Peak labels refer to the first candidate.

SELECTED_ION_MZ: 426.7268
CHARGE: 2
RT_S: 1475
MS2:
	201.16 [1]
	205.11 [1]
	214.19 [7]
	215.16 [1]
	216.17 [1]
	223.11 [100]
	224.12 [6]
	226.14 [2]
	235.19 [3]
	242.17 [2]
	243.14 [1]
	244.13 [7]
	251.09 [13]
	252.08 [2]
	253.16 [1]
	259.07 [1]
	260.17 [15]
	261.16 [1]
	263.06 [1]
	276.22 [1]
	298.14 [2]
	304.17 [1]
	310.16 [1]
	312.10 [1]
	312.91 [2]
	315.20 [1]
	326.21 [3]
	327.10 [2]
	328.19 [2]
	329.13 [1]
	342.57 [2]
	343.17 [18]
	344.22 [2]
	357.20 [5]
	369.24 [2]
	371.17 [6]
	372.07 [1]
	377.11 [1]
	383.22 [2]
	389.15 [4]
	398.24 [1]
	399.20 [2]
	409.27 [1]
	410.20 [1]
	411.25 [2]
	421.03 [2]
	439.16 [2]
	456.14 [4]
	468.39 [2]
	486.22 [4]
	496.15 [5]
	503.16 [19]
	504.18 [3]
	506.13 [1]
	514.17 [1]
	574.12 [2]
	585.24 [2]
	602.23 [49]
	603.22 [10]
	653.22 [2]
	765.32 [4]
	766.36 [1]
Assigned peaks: 260.17 -> y2+, 389.15 -> y3+, 503.16 -> y4+, 602.23 -> y5+, 765.32 -> y6+, 251.09 -> b2+, 371.17 -> y3-H2O+, 486.22 -> y4-NH3+, 223.11 -> a2+, 372.07 -> y3-H2O+ M+1, 504.18 -> y4+ M+1, 603.22 -> y5+ M+1, 766.36 -> y6+ M+1
Ranking:
1. SYVNELK (98%)
Monoisotopic mass: 851.4389 Da | Mass error: +0.2 ppm | Intensity explained: 66% | Bonds covered: 5 of 6 | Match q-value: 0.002 | Protein's organism: Bacillus subtilis | Neutral mass: 851.439 Da

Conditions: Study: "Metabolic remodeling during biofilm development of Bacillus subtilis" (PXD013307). In terms of species, the sample is from Bacillus subtilis subsp. subtilis NCIB 3610 = ATCC 6051 = DSM 10. Conditions of this sample: strain: NCIB 3610; material: pellicle biofilm cells; time: 28 h. Protein digestion was performed with trypsin. Ion dissociation was performed by HCD. MS2 resolution: low (0.5 m/z tolerance).